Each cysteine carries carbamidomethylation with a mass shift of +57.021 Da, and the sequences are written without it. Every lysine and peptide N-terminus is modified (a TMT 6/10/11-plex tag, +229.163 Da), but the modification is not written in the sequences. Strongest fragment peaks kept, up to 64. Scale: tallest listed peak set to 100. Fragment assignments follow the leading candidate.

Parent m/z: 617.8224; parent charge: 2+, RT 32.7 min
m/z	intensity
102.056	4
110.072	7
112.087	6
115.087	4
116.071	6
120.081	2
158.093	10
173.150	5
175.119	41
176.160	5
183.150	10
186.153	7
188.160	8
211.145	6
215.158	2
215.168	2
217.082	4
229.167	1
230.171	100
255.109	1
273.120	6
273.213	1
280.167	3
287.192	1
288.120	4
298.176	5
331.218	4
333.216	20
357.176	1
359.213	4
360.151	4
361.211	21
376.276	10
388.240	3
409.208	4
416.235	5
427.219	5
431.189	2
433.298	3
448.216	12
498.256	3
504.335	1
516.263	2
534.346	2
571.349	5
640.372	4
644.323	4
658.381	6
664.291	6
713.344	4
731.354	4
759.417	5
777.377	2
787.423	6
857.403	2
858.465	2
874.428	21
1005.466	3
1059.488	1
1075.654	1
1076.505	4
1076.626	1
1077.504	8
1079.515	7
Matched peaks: {"175.12": "y1 +R", "448.22": "y4 +ASD", "664.29": "y6 +SE", "777.38": "y7 +L", "874.43": "y8 +P", "361.21": "b1 +M", "571.35": "b3 +PL", "658.38": "b4 +S", "787.42": "b5 +E", "858.47": "b6 +A", "158.09": "y1-NH3", "273.12": "y2-NH3", "360.15": "y3-NH3", "431.19": "y4-NH3", "857.40": "y8-NH3", "640.37": "b4-H2O", "333.22": "a1", "280.17": "int(PLS-H2O)", "288.12": "int(SEA)", "298.18": "int(PLS)", "427.22": "int(PLSE)", "498.26": "int(PLSEA)", "102.06": "imm(E)", "112.09": "imm(R-NH3)", "230.17": "whole tag"}
Best candidate: MPLSEASDR, probability 0.99
Modified residues: only the fixed ones | Molecular formula: C48[13C]4H88N13[15N]O18S | Calculated mass: 1233.6226 Da | Precursor error: +6.2 ppm | Cleavages seen: 7 of 8 | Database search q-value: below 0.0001 | Protein match: Ribosome-releasing factor 2, mitochondrial (Gfm2, Q8R2Q4) | Residues: 259-267

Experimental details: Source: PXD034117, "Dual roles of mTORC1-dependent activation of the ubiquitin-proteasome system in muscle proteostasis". The biological material was derived from Mus musculus. Enzyme used for proteolysis: trypsin. Measurements were performed with Q Exactive HF as the instrument.